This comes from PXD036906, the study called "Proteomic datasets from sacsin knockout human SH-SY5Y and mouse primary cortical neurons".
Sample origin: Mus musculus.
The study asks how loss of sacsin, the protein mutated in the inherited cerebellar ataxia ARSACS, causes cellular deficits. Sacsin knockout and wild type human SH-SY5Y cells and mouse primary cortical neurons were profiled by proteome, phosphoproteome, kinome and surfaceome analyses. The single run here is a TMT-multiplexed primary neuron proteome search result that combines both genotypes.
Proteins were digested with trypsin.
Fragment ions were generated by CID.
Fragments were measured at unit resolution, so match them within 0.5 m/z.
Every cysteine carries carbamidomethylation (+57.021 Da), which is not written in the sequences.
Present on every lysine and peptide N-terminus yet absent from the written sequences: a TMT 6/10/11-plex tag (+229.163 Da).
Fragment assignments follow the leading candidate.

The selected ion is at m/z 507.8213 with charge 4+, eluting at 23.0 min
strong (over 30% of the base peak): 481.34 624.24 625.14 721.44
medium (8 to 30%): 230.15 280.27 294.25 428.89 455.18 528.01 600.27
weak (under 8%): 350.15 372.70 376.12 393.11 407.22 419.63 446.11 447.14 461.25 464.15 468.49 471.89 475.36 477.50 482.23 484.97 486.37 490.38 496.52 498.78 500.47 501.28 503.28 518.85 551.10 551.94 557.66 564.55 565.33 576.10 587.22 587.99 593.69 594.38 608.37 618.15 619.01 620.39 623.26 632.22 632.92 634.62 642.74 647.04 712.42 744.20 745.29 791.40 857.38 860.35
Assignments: 294.25 [b1++]; 407.22 [b3++]; 447.14 [y2+]; 481.34 [y9+++]; 528.01 [b8+++]; 608.37 [y7++]; 721.44 [y9++]
Leading candidate: KPENKPAEAK (0.99)
Chemical formula: C80[13C]16H162N18[15N]4O24 | Calculated monoisotopic mass: 2027.2551 Da | Share of listed intensity explained: 39% | Cleavages seen: 3 of 9 | Order taken from the database: P2-E3, N4-E8, A9-K10